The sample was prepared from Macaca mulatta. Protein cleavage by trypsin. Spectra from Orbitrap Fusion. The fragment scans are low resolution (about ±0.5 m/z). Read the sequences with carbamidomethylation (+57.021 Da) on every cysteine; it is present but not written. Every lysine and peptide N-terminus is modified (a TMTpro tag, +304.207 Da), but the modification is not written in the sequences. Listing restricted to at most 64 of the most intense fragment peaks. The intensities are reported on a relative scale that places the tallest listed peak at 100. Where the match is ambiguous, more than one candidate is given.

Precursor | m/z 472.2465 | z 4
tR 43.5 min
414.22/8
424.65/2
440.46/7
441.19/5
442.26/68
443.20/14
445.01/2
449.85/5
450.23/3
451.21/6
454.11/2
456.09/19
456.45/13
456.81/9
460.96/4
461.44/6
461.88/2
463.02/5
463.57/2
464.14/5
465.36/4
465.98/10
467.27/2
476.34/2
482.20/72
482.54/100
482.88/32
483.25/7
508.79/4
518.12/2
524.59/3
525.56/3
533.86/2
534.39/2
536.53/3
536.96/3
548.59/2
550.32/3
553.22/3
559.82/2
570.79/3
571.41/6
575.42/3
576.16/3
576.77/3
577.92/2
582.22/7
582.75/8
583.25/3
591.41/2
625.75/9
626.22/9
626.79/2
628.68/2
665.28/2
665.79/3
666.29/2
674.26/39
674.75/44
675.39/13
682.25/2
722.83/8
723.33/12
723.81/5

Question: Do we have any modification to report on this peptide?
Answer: Negative.

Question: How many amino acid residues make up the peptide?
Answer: It has 13 residues.

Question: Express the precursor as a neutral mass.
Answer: 1884.957 Da [(m/z − 1.00728) × 4].

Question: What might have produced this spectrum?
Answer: HPPSPIRDECFAR 99%

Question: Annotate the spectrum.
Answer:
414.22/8 a1
424.65/2 unknown
440.46/7 unknown
441.19/5 unknown
442.26/68 b1
443.20/14 b1 isotope
445.01/2 unknown
449.85/5 unknown
450.23/3 unknown
451.21/6 unknown
454.11/2 unknown
456.09/19 unknown
456.45/13 unknown
456.81/9 unknown
460.96/4 unknown
461.44/6 unknown
461.88/2 unknown
463.02/5 unknown
463.57/2 unknown
464.14/5 unknown
465.36/4 unknown
465.98/10 unknown
467.27/2 unknown
476.34/2 unknown
482.20/72 unknown
482.54/100 y12+++
482.88/32 unknown
483.25/7 unknown
508.79/4 unknown
518.12/2 unknown
524.59/3 unknown
525.56/3 unknown
533.86/2 unknown
534.39/2 unknown
536.53/3 unknown
536.96/3 unknown
548.59/2 unknown
550.32/3 unknown
553.22/3 y4
559.82/2 unknown
570.79/3 unknown
571.41/6 unknown
575.42/3 unknown
576.16/3 unknown
576.77/3 unknown
577.92/2 unknown
582.22/7 unknown
582.75/8 unknown
583.25/3 unknown
591.41/2 unknown
625.75/9 unknown
626.22/9 y10++
626.79/2 unknown
628.68/2 unknown
665.28/2 unknown
665.79/3 unknown
666.29/2 unknown
674.26/39 unknown
674.75/44 y11++
675.39/13 unknown
682.25/2 unknown
722.83/8 unknown
723.33/12 b4
723.81/5 unknown